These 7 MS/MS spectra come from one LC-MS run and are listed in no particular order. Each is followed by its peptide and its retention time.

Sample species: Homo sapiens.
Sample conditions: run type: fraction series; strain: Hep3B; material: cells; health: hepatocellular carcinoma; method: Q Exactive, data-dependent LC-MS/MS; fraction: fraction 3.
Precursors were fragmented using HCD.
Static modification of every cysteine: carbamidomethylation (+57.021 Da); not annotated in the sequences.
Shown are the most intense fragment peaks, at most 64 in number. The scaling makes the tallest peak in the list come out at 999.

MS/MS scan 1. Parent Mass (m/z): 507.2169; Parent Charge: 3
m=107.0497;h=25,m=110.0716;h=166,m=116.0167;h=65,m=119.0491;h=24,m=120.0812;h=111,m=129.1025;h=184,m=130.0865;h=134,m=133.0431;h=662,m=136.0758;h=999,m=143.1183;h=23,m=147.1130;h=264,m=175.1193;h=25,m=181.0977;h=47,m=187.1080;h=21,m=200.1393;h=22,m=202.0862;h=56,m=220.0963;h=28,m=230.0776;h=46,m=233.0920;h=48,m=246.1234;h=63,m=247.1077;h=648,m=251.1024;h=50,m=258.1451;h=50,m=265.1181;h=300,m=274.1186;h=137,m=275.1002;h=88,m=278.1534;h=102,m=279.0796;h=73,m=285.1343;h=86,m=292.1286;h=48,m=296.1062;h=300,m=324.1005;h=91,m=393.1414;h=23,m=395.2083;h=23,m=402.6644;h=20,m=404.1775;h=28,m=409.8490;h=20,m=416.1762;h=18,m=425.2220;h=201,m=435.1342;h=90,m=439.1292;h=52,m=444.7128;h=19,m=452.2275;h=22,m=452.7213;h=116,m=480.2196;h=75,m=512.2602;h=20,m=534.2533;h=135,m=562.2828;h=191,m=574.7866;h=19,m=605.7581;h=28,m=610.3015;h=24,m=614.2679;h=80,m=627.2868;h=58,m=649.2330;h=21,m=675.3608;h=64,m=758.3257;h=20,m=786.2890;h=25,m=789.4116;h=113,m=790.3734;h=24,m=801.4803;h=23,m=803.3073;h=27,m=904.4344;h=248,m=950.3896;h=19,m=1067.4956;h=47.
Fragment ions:
- y1, 147.1130
- y2, 278.1534
- y3, 425.2220
- y4, 562.2828
- y5, 675.3608
- y6, 789.4116
- y6++, 395.2083
- y7, 904.4344
- y7++, 452.7213
- y8, 1067.4956
- y8++, 534.2533
- y9++, 614.2679
- y9+++, 409.8490
- y1-H2O, 129.1025
- y1-NH3, 130.0865
- y9-NH3++, 605.7581
- b2-H2O, 275.1002
- b3-H2O, 435.1342
- a2, 265.1181
- internal DN, 230.0776
- internal HF, 285.1343
- internal YC-CO, 296.1062
- internal YC, 324.1005
- internal YDN, 393.1414
- internal HFM, 416.1762
- internal CYD, 439.1292
- internal DNIH, 480.2196
- internal NIHF, 512.2602
- Imm-H, 110.0716
- Imm-F, 120.0812
- Imm-C(cam), 133.0431
- Imm-Y, 136.0758
Candidate peptides:
* EYCYDNIHFMK | secure
Retention time: 26.8 min

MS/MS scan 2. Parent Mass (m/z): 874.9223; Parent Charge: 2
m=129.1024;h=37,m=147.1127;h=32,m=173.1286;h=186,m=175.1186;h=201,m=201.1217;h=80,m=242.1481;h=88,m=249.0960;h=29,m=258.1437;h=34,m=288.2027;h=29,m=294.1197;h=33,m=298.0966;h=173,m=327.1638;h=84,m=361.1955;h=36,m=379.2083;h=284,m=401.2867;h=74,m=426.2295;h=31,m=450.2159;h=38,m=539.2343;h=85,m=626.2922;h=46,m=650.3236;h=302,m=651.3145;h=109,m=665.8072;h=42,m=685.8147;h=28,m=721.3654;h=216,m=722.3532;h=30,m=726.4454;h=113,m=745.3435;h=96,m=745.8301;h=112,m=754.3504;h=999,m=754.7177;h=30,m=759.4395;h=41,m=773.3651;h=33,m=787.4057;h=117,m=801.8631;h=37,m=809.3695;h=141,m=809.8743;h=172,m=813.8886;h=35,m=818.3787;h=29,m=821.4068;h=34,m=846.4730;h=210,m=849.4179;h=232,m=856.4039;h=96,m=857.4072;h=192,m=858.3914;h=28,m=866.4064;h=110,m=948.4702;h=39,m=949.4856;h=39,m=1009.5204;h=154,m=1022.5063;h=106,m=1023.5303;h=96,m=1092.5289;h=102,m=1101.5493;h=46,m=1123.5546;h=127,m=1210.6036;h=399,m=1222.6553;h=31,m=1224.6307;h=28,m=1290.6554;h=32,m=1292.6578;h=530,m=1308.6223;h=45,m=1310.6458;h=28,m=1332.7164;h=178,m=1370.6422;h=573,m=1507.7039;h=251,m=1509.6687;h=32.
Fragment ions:
- y1, 175.1186
- y2, 288.2027
- y3, 401.2867
- y6, 759.4395
- y7, 846.4730
- y8, 1009.5204
- y9, 1123.5546
- y10, 1210.6036
- y11, 1370.6422
- y11++, 685.8147
- y12, 1507.7039
- y12++, 754.3504
- y13++, 818.3787
- b2, 242.1481
- b3, 379.2083
- b4, 539.2343
- y12-H2O++, 745.3435
- y12-NH3++, 745.8301
- y13-H2O++, 809.3695
- y13-NH3++, 809.8743
- b3-H2O, 361.1955
- precursor-NH3++, 866.4064
- internal HC, 298.0966
Candidate peptides:
* IQHCSNYSTQELLR | secure
Retention time: 20.1 min

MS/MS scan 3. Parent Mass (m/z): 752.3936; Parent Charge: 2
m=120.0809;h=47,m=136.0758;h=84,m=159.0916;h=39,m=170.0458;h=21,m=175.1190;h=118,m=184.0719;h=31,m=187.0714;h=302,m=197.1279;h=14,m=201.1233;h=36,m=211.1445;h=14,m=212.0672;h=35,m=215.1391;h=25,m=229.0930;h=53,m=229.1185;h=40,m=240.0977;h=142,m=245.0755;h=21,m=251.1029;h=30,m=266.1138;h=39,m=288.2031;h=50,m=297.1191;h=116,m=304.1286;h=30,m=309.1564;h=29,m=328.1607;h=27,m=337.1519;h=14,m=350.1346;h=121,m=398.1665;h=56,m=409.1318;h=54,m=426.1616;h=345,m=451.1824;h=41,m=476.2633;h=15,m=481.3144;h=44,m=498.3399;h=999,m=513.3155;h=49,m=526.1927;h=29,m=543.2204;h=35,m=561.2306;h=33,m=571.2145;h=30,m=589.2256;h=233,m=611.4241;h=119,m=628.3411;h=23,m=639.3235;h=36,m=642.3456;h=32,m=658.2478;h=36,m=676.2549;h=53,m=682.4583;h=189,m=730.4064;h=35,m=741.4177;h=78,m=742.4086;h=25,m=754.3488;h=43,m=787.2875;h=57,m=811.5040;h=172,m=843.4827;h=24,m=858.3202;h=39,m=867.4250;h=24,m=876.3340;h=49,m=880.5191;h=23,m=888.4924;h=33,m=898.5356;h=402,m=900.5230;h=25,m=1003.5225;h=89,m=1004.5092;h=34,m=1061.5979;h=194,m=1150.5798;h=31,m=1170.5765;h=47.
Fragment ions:
- y1, 175.1190
- y2, 288.2031
- y4, 498.3399
- y5, 611.4241
- y6, 682.4583
- y7, 811.5040
- y8, 898.5356
- y9, 1061.5979
- y4-NH3, 481.3144
- y8-H2O, 880.5191
- b2-NH3, 240.0977
- b3-NH3, 297.1191
- b4-NH3, 426.1616
- b5-NH3, 589.2256
- b6-NH3, 676.2549
- b8-NH3, 876.3340
- internal GE, 187.0714
- internal IP, 211.1445
- internal YS, 251.1029
- internal GEY, 350.1346
- internal YSEA, 451.1824
- Imm-Y, 136.0758
Candidate peptides:
* QQGEYSEAIPILR | secure
Retention time: 40.5 min

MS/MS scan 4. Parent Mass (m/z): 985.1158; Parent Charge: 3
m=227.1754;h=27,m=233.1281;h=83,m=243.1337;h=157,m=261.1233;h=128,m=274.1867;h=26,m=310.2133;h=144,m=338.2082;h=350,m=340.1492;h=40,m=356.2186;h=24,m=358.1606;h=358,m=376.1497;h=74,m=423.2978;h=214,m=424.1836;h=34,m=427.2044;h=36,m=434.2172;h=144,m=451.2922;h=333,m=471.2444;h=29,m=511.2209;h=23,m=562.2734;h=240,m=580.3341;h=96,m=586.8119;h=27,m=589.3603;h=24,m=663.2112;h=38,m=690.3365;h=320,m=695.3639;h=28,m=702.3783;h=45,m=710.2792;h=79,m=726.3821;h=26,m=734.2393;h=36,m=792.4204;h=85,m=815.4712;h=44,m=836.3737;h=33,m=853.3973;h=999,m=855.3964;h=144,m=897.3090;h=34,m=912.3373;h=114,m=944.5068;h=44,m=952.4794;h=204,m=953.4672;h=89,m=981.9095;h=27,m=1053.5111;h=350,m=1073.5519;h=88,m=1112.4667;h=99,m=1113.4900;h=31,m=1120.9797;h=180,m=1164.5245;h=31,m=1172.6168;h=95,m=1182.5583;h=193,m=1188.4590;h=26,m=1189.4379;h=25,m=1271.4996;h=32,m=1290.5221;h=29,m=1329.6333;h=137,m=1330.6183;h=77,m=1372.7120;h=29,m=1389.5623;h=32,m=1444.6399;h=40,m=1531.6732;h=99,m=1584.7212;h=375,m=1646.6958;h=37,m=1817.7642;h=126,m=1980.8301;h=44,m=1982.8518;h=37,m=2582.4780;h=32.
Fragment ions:
- y2, 274.1867
- y3, 434.2172
- y4, 562.2734
- y5, 690.3365
- y6, 853.3973
- y6++, 427.2044
- y7, 952.4794
- y8, 1053.5111
- y9, 1182.5583
- y10, 1329.6333
- y11, 1444.6399
- y12, 1531.6732
- y13, 1646.6958
- y15, 1817.7642
- y16, 1980.8301
- y18++, 1120.9797
- b2, 243.1337
- b3, 356.2186
- y6-NH3, 836.3737
- y9-H2O, 1164.5245
- y16-H2O++, 981.9095
- y18-NH3++, 1112.4667
- b3-H2O, 338.2082
- b4-H2O, 451.2922
- b5-H2O, 580.3341
- b6-H2O, 695.3639
- b7-H2O, 792.4204
- internal LI, 227.1754
- internal PY-CO, 233.1281
- internal PY, 261.1233
- internal IED-H2O, 340.1492
- internal IED, 358.1606
- internal DPY, 376.1497
- internal PYY, 424.1836
- internal IIED, 471.2444
- internal PYYGND, 710.2792
Candidate peptides:
* Q(deam)LIIEDPYYGNDSDFETVYQQCVR | secure
Retention time: 50.5 min

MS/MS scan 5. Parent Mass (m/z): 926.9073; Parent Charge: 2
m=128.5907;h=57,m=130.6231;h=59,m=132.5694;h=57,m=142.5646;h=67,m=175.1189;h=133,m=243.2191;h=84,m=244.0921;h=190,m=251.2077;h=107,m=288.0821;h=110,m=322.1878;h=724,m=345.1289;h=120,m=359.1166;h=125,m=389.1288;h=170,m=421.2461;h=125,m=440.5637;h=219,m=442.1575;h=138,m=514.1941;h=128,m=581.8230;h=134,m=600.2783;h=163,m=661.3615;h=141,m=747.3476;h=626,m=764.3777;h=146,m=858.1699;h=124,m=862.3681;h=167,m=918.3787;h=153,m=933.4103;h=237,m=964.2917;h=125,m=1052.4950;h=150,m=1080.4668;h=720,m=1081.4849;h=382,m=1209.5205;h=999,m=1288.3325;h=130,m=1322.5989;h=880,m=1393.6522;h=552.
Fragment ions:
- y1, 175.1189
- y2, 322.1878
- y4, 600.2783
- y5, 747.3476
- y6, 862.3681
- y7, 933.4103
- y8, 1080.4668
- y9, 1209.5205
- y10, 1322.5989
- y11, 1393.6522
- b4, 389.1288
- b5-H2O, 442.1575
- precursor-NH3++, 918.3787
- internal GDA, 244.0921
- internal DGD, 288.0821
- internal DGDA, 359.1166
Candidate peptides:
* TDGDAALEFADFYDFR | secure
Retention time: 48.8 min

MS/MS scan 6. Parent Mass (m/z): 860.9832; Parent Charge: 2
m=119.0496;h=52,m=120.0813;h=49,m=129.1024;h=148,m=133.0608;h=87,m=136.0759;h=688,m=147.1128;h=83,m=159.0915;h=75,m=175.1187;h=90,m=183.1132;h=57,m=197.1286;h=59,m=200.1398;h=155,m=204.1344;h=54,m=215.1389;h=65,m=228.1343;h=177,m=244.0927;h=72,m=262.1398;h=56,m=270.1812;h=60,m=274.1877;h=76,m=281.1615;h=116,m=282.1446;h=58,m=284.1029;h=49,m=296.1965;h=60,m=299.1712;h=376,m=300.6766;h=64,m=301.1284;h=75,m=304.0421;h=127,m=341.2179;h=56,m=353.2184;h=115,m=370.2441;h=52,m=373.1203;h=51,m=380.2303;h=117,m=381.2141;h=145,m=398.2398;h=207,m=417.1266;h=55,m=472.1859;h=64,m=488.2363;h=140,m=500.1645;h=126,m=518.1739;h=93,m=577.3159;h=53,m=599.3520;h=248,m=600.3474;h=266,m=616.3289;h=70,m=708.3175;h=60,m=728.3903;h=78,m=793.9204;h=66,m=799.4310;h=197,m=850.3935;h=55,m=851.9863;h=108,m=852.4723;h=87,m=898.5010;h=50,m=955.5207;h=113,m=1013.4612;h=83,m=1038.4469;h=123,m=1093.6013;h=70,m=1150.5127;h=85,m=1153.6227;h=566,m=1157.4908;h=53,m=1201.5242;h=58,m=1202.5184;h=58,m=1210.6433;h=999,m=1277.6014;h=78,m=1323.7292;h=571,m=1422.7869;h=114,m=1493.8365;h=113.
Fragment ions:
- y1, 175.1187
- y2, 274.1877
- y5, 599.3520
- y6, 728.3903
- y7, 799.4310
- y8, 898.5010
- y9, 955.5207
- y11, 1153.6227
- y11++, 577.3159
- y12, 1210.6433
- y13, 1323.7292
- y14, 1422.7869
- y15, 1493.8365
- b2, 228.1343
- b3, 299.1712
- b4, 398.2398
- b3-H2O, 281.1615
- b3-NH3, 282.1446
- b4-H2O, 380.2303
- b4-NH3, 381.2141
- a2, 200.1398
- a4, 370.2441
- precursor-H2O++, 851.9863
- precursor-NH3++, 852.4723
- internal PV, 197.1286
- internal VAV, 270.1812
- internal AVLG, 341.2179
Candidate peptides:
* QVAVLGPTGVAEPVEVR | secure
Retention time: 31.6 min

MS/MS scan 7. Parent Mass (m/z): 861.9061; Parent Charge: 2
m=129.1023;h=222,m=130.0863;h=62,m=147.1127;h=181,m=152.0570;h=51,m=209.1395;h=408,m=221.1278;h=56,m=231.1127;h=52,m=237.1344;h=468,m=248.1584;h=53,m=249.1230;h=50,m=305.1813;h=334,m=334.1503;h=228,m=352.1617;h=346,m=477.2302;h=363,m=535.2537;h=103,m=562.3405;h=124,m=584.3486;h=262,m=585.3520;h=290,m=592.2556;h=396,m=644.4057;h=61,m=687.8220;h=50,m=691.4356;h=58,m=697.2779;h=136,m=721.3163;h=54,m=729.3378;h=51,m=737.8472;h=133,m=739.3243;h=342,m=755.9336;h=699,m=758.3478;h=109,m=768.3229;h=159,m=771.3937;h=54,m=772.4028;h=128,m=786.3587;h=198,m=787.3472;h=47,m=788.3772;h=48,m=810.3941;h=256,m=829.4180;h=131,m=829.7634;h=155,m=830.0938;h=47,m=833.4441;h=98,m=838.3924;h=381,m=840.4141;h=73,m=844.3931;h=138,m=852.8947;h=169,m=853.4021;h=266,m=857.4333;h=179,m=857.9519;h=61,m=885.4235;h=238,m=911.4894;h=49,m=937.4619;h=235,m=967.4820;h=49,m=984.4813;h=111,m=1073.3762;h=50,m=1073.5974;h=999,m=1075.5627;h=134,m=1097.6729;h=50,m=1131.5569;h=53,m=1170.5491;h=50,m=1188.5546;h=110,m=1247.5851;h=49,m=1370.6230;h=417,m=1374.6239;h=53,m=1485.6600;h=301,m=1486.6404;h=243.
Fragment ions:
- y1, 147.1127
- y2, 248.1584
- y3, 305.1813
- y5, 477.2302
- y6, 592.2556
- y7, 739.3243
- y8, 838.3924
- y9, 937.4619
- y11, 1188.5546
- y14++, 737.8472
- y15++, 788.3772
- b2, 249.1230
- b5, 535.2537
- b7, 786.3587
- b8, 885.4235
- b9, 984.4813
- b10, 1131.5569
- y1-H2O, 129.1023
- y1-NH3, 130.0863
- y7-H2O, 721.3163
- y11-H2O, 1170.5491
- b2-H2O, 231.1127
- a2, 221.1278
- precursor-H2O++, 852.8947
- precursor-H2O++ iso1, 853.4021
Candidate peptides:
* FTTNANHVVFN(deam)GDGTK | secure
Retention time: 21.0 min